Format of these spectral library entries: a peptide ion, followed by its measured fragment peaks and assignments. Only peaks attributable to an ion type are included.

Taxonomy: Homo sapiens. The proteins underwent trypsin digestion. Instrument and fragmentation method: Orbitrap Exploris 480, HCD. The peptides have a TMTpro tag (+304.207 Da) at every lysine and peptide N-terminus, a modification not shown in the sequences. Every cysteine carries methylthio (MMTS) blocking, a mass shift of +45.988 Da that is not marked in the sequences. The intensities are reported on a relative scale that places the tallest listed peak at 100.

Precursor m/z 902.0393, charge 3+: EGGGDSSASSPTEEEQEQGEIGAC
159.0767	14	int SA
168.0149	69	y1
171.1130	35	int IG
181.0974	15	int PT-H2O
187.0717	20	int GE
199.1079	16	int PT
230.0774	10	int GGD
239.0521	14	y2
240.0980	35	int EQ-H2O
241.0826	24	int EE-H2O
242.1503	17	int IGA
258.1079	35	int EQ
259.0928	18	int EE
287.0992	10	int GGGD
297.1200	22	int EQG-H2O
300.1556	9	int GEI
305.2151	17	cleaved tag
310.1405	23	int PTE-H2O
315.1295	11	int EQG
328.1507	15	int PTE
357.1761	9	int GEIG
406.2617	10	a1
434.2572	46	b1
457.1929	17	int PTEE
491.2798	16	b2
530.2897	13	b3-H2O
548.2998	29	b3
586.2363	15	int PTEEE
605.3224	30	b4
714.2947	10	int PTEEEQ
720.3491	100	b5
789.3688	10	b6-H2O
807.3810	36	b6
876.4020	41	b7-H2O
894.4092	40	b7
965.4492	39	b8
1024.4893	11	a9
1034.4733	19	b9-H2O
1052.4827	25	b9
1111.5208	12	a10
1121.5060	11	b10-H2O
1139.5135	27	b10
Estimated confidence: 99%

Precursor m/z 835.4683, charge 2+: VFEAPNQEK
120.0810	13	immonium F
305.2146	100	cleaved tag
340.1620	14	int PNQ
376.2891	76	a1
404.2831	90	b1
451.3201	45	y1
551.3513	39	b2
562.3501	13	y2-H2O
580.3613	14	y2
680.3940	60	b3
691.3962	14	y3-NH3
708.4181	21	y3
751.4310	66	b4
919.5170	63	y5
1266.6693	14	y8
Estimated confidence: 99%

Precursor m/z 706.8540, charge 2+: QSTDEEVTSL
201.1238	21	y2-H2O
219.1342	39	y2
305.2149	46	cleaved tag
433.2731	43	b1
502.2974	5	b2-H2O
520.3052	23	b2
603.3434	11	b3-H2O
621.3528	38	b3
736.3804	79	b4
837.4285	12	a5
865.4222	82	b5
966.4705	29	a6
994.4650	100	b6
Estimated confidence: 99%